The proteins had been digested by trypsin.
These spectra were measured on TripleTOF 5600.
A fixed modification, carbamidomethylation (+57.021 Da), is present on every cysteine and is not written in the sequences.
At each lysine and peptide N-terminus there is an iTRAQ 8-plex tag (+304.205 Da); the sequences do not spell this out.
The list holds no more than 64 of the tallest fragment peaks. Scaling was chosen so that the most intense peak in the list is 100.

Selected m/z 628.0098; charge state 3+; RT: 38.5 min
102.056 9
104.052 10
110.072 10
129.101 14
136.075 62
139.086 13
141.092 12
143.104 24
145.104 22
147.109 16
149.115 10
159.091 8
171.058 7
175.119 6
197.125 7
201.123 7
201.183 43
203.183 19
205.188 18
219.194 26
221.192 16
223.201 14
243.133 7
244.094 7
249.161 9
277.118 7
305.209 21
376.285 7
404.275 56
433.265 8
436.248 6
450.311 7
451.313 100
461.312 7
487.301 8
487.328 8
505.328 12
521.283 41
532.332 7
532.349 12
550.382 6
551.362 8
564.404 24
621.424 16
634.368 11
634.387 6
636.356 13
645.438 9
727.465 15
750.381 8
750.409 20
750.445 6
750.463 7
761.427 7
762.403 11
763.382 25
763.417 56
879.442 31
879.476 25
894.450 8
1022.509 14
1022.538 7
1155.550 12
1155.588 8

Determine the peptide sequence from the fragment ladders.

The precursor at m/z 628.0098, charge 3+, has a neutral mass of 1881.008 Da.

Stepping through the y ions from the C-terminus, beginning from water plus a proton (19.018):
y1 451.313: +432.295 = K(+304.21)
y2 564.404: +113.091 = L/I
y3 727.465: +163.061 = Y
Step from the final y ion to the whole peptide (MH+): 1154.55 = residues left unassigned

b ladder, read from the N-terminal end, beginning with a proton (1.007):
b1 404.275: +403.268 = V with the terminal +304.21
b2 505.328: +101.053 = T
b3 636.356: +131.028 = M
b4 750.409: +114.053 = N
b5 879.442: +129.033 = E
b7 1155.550: +276.108 = a gap that fits E + F (order open)
(MH+ - H2O) less the final b ion: 708.45 = residues left unassigned

The steps fix VTMNE[276.108]YLK, where a mass stands for residues that they leave open. Any L could be I.

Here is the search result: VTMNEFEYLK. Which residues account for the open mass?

Gap 276.108 -> FE (276.111)
Whole peptide: calculated 1881.017 Da, measured 1881.008.

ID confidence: 99%
Fragment matches: 104.052 (immonium M), 136.075 (immonium Y), 305.209 (cleaved tag), 376.285 (a1), 404.275 (b1), 451.313 (y1), 505.328 (b2), 564.404 (y2), 636.356 (b3), 727.465 (y3), 750.409 (b4), 879.442 (b5), 1155.550 (b7)